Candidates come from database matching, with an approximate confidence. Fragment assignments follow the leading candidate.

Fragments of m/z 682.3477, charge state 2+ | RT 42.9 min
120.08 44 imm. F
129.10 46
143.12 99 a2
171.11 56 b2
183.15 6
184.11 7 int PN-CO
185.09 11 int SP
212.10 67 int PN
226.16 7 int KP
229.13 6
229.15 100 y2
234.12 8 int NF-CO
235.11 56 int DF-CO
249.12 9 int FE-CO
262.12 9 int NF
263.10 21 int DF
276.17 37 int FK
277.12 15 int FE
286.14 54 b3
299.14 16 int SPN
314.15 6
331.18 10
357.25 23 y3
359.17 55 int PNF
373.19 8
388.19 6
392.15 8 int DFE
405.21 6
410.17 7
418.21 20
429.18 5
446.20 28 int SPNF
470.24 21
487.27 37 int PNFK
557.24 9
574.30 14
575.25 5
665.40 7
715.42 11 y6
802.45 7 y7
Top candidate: GLDFESPNFKPL
ID confidence: 99%
Chemical formula: C64H94N14O19
Share of listed intensity explained: 81%
Backbone bonds with an ion: 6 of 11
Protein: Glycogen synthase kinase-3 beta (AA0117_g12095, A0A177DJK4)
Specificity: one end was not made by the enzyme

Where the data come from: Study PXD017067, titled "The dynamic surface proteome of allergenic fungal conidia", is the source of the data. Sample details: organism: Alternaria alternata; material: resting conidia. Peptides were generated by digestion with trypsin. Spectra from Q Exactive.